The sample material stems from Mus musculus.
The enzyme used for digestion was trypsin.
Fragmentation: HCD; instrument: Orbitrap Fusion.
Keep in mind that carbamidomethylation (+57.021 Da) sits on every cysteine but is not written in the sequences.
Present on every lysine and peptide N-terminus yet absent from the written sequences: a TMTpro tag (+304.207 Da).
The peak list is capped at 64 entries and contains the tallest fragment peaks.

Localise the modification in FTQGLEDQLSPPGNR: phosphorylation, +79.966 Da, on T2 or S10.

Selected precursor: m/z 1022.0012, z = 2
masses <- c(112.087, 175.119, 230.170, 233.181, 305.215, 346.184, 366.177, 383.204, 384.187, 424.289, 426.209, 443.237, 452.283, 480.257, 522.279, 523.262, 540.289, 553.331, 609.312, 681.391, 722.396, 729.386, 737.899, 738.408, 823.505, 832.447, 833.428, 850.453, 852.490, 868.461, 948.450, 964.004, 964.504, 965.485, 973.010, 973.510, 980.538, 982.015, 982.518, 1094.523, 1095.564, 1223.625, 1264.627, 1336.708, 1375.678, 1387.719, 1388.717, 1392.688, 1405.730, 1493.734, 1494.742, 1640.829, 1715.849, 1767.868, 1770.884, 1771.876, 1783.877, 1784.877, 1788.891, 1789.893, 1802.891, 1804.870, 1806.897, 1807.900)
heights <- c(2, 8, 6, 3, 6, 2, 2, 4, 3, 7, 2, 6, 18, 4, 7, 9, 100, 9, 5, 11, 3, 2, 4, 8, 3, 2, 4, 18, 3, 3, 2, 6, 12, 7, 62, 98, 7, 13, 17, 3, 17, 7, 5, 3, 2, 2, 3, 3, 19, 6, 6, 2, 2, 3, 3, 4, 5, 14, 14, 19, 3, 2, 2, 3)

The modification is located at S10, i.e. FTQGLEDQLS[Phospho]PPGNR. b2 at 553.331, b3 at 681.391 and b7 at 1095.564 can be matched with the modification on S10, but not with it on T2.

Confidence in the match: near certain, 99%
Matched peaks: 175.119 y1, 346.184 y3, 443.237 y4, 540.289 y5, 452.283 b1, 553.331 b2, 681.391 b3, 738.408 b4, 980.538 b6, 1095.564 b7, 1223.625 b8, 1336.708 b9, 426.209 y4-17, 523.262 y5-17, 609.312 y6-98, 722.396 y7-98, 850.453 y8-98, 965.485 y9-98, 1094.523 y10-98, 1264.627 y12-98, 1392.688 y13-98, 1493.734 y14-98, 1405.730 b10-98, 424.289 a1, 973.010 prec-98^2, 366.177 internal PPGN, 112.087 imm. R-17, 305.215 tag ion, 973.510 prec-98^2 13C, 1494.742 y14-98 13C